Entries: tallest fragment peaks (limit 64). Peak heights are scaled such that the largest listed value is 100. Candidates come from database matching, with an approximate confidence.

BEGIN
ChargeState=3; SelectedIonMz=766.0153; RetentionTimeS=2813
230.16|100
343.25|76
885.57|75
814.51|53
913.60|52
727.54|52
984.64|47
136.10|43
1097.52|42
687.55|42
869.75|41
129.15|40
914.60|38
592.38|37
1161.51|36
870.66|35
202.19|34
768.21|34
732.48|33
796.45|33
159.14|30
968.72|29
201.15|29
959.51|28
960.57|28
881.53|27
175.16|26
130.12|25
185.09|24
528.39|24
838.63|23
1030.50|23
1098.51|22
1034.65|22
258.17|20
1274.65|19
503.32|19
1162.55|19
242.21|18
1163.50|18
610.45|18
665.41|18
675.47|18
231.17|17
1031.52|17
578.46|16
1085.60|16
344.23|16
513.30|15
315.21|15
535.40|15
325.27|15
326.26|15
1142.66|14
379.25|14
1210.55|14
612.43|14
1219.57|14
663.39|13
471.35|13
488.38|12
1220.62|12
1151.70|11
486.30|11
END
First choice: NDLQSPTEHISDYGFGGVM(+15.99)GR
Match probability: 0.99
Mods: oxidation on M19; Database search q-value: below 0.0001; Taxon: Mus musculus; Stretches of unproven order: N1-D2, P6-E8, S11-D12, G14-F15, G17-V18, M19-G20
What each peak is: imm. Y at 136.10, y1 at 175.16, a2 at 202.19, b2 at 230.16, a3 at 315.21, b3-H2O at 325.27, b3 at 343.25, y3 at 379.25, b4 or y13+++ at 471.35, y5 at 535.40, y6 at 592.38, y8 at 796.45, y16++ at 869.75, b16++ at 881.53, b8 at 885.57, y17++ at 913.60, y9 at 959.51, y18-H2O++ at 968.72, y11 at 1161.51, y11 M+1 at 1162.55, y12 at 1274.65

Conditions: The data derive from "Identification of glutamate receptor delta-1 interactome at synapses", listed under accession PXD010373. Sample: Mus musculus. Conditions of this sample: strain: Swiss; material: brain synaptic membrane fraction; time: postnatal day 15; extract: immunoprecipitation, on-bead tryptic digest. Proteins were proteolysed with trypsin. Acquired on Orbitrap Fusion Lumos with HCD. MS2 resolution: low (0.5 m/z tolerance).